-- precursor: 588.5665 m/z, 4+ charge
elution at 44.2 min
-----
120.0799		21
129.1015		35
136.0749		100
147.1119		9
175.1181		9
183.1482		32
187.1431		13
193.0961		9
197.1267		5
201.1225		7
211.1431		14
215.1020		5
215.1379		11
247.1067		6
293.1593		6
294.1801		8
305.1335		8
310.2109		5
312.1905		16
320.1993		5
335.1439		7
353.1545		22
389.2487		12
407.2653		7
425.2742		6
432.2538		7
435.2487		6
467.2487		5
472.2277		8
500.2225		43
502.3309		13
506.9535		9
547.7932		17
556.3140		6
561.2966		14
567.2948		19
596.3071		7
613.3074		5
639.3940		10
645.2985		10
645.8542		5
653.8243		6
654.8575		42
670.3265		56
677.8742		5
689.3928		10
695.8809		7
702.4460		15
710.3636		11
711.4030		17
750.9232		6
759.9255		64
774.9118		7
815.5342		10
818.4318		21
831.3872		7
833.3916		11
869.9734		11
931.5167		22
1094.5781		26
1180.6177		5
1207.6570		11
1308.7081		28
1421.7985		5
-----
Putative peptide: HSQFIGYPITLYLEKEREK - 50% / HSQFLGYPITLYLEKEREK - 50%
Assigned peaks, taking the likeliest candidate: y1 147.11, y3 432.25, y4 561.30, y5 689.39, y6 818.43, y7 931.52, y8 1094.58, y8^2 547.79, y9 1207.66, y10 1308.71, y10^2 654.86, y11 1421.80, y11^2 711.40, y12^2 759.93, y12^3 506.95, y14^2 869.97, b3 353.15, b4 500.22, b5 613.31, b6 670.33, b7 833.39, y1-18 129.10, y10-18^2 645.85, y12-18^2 750.92, b3-18 335.14, a4 472.23, int PI-28 183.15, int IT-28 187.14, int IT-18 197.13, int PI 211.14, int IT 215.14, int PIT-18 294.18, int PIT 312.19, int PITL 425.27, imm(F) 120.08, imm(Y) 136.07

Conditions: The sample derives from Homo sapiens. Experimental condition: clinical group: histologically normal; time: fetal; material: heart; extract: basic reversed-phase peptide fractionation; method: basic reversed-phase fractionation, LTQ Orbitrap Elite; fraction: 18. Enzymatic digestion was performed using trypsin. Ions fragmented via HCD.